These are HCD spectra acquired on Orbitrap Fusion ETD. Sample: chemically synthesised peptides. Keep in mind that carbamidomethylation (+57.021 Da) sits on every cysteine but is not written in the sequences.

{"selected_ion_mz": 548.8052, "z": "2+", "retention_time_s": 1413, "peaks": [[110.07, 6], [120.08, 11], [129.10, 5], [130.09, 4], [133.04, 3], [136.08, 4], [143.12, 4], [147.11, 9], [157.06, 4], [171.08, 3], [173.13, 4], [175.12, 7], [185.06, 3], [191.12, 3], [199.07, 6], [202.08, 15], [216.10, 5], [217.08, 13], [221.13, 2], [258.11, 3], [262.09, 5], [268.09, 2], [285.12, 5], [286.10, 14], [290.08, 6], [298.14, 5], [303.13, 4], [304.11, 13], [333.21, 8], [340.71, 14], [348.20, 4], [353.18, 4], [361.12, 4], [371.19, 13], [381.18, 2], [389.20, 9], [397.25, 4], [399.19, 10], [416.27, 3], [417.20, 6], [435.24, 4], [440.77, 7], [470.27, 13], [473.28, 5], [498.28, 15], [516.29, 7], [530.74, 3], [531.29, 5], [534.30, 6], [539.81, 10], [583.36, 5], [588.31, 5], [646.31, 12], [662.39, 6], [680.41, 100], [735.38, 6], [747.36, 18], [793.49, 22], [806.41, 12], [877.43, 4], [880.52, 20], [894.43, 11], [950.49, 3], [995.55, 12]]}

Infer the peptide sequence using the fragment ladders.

A precursor at m/z 548.8052 with charge 2+ means a neutral mass of 1095.596 Da.

y ions, from the C-terminus, starting at water plus a proton (19.018):
y1 147.11: +128.09 = K
y3 333.21: +186.10 = maybe S + V; order not shown
y4 470.27: +137.06 = H
y5 583.36: +113.09 = L/I
y6 680.41: +97.05 = P
y7 793.49: +113.08 = L/I
y8 880.52: +87.03 = S
y9 995.55: +115.03 = tentatively D
From the end of the y ladder to the whole peptide (MH+): 101.05 = T

b ladder, read from the N-terminal end, beginning with a proton (1.007):
b2 217.08: +216.07 = maybe D + T, or E + S; order not shown
b3 304.11: +87.03 = S
b4 417.20: +113.09 = L/I
b ion 950.49: +533.29 = unidentified residues
MH+ minus water minus the last b ion: 128.10 = K

These steps get as far as T<115.03>SLPLH<186.10>K, leaving the gaps open. L stands for leucine or isoleucine, which have the same mass.

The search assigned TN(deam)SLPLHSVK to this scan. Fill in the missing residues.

- N(deam): calculated 115.027, observed 115.03
- SV: calculated 186.100, observed 186.10
The peptide's calculated mass is 1095.592 Da.

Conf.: 99%
Peak annotations: imm(H) at 110.07, y1-H2O+ at 129.10, y1-NH3+ at 130.09, y1+ at 147.11, b2-H2O+ at 199.07, b2+ at 217.08, b3-H2O+ at 286.10, b3+ at 304.11, y3+ at 333.21, y6++ at 340.71, int PLH at 348.20, a4+ at 389.20, y7++ at 397.25, b4-H2O+ at 399.19, b4+ at 417.20, int PLHS at 435.24, y8++ at 440.77, y4+ at 470.27, y9++ at 498.28, int PLHSV at 534.30, y5+ at 583.36, y6-H2O+ at 662.39, y6+ at 680.41, b7-NH3+ at 747.36, y7+ at 793.49, y8+ at 880.52, b9+ at 950.49, y9+ at 995.55